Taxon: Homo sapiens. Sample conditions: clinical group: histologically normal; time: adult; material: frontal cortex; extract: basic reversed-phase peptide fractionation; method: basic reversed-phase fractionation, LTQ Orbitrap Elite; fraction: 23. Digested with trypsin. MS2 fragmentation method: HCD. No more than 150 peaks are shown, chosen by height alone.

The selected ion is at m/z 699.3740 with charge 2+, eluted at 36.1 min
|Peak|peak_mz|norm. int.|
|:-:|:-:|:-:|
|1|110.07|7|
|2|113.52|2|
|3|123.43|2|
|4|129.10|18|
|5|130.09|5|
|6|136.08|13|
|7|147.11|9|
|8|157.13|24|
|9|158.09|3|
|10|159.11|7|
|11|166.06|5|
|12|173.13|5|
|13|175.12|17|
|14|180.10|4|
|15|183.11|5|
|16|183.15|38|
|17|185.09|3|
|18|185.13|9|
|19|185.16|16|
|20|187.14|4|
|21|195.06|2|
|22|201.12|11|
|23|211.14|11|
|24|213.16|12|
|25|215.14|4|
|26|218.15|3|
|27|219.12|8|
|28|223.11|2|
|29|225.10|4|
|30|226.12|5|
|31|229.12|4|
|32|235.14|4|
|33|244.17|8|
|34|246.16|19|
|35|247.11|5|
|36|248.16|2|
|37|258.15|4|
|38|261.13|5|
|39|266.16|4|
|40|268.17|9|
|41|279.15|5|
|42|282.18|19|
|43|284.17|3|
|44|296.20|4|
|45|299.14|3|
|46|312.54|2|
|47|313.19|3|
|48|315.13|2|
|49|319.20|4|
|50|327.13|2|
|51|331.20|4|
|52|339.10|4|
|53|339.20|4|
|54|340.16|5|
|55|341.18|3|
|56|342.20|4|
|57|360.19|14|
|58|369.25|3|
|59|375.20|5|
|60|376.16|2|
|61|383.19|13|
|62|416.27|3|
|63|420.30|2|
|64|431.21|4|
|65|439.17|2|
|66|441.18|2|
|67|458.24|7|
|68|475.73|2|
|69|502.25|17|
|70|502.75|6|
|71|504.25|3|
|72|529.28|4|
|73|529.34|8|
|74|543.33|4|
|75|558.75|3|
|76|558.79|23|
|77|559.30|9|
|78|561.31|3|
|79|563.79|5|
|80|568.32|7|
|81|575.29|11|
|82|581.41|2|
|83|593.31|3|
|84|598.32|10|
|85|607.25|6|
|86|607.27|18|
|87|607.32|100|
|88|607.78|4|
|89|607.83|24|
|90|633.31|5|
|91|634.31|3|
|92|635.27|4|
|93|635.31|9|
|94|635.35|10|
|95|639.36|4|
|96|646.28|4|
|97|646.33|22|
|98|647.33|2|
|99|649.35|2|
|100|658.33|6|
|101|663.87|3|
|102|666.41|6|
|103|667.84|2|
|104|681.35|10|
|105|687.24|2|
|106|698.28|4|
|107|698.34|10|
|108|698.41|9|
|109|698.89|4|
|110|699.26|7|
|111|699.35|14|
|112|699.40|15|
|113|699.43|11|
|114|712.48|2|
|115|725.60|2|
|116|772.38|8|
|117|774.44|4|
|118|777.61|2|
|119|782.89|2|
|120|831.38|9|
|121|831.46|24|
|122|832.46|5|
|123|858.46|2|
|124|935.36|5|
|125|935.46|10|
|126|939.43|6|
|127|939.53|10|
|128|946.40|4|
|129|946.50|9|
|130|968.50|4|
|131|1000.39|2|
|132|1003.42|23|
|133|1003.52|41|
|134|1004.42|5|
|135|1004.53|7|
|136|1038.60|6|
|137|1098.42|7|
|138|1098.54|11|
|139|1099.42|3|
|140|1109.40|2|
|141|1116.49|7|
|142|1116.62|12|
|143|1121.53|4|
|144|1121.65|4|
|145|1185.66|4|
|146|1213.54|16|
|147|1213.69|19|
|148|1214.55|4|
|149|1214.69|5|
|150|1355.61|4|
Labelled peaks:
175.12 y1
246.16 y2
375.20 y3
504.25 y4
575.29 y5
646.33 y6
502.25 y10²⁺
558.79 y11²⁺
607.32 y12²⁺
663.87 y13²⁺
185.13 b2
282.18 b3
158.09 y1-NH3
1098.54 y11-H2O
598.32 y12-H2O²⁺
157.13 a2
502.75 y10²⁺ isotope
559.30 y11²⁺ isotope
607.83 y12²⁺ isotope
647.33 y6 isotope
Best candidate: ALPLGN[Deamidated]GKAAEEAR 99%
Mods: deamidation on N6; From protein: Sodium- and chloride-dependent GABA transporter 3 (SLC6A11, P48066); Protein positions: 6-19; Protein's organism: Homo sapiens; Neutral mass: 1396.733 Da